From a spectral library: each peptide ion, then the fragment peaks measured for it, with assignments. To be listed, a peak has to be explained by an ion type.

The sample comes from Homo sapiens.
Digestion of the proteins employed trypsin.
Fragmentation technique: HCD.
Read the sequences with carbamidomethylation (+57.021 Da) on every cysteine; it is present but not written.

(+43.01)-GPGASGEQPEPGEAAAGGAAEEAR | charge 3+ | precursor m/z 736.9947
198.087: 5 = b2
199.107: 5 = int(PE-CO)
226.119: 4 = int(QP)
227.102: 9 = int(PE)
246.155: 8 = y2
255.108: 28 = b3
258.107: 4 = int(EQ)
284.123: 31 = int(EPG)
313.150: 7 = int(PGAS)
326.145: 17 = b4
355.160: 31 = int(EQP)
370.172: 4 = int(PGASG)
375.195: 5 = y3
402.162: 5 = int(SGEQ)
413.177: 7 = b5
426.197: 12 = int(PGEAA)
497.235: 8 = int(PGEAAA)
499.213: 15 = int(PGASGE)
504.239: 9 = y4
510.219: 8 = int(PEPGE)
575.277: 20 = y5
581.254: 10 = int(PEPGEA)
599.240: 4 = b7
628.796: 41 = y14++
646.315: 10 = y6
652.294: 7 = y21+++
703.334: 33 = y7
727.291: 4 = b8
741.842: 13 = y16++
760.356: 100 = y8
796.866: 4 = y17-H2O++
831.393: 53 = y9
902.430: 31 = y10
973.466: 18 = y11
1159.523: 5 = y13
1256.583: 29 = y14
1482.676: 6 = y16
Assignment confidence: confident, 99%

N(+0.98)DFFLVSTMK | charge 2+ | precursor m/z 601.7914
120.081: 100 = immonium F
129.103: 6 = y1-H2O
130.087: 4 = y1-NH3
147.113: 5 = y1
203.066: 13 = a2
231.061: 45 = b2
261.158: 5 = int(FL)
267.149: 23 = int(FF-CO)
278.153: 14 = y2
295.144: 19 = int(FF)
350.136: 4 = a3
378.128: 26 = b3
379.201: 16 = y3
408.229: 6 = int(FFL)
448.227: 3 = y4-H2O
466.232: 50 = y4
486.764: 3 = y8++
497.200: 4 = a4
525.199: 6 = b4
565.302: 61 = y5
610.283: 3 = a5
638.284: 5 = b5
678.386: 99 = y6
825.451: 81 = y7
972.518: 29 = y8
Assignment confidence: confident, 99%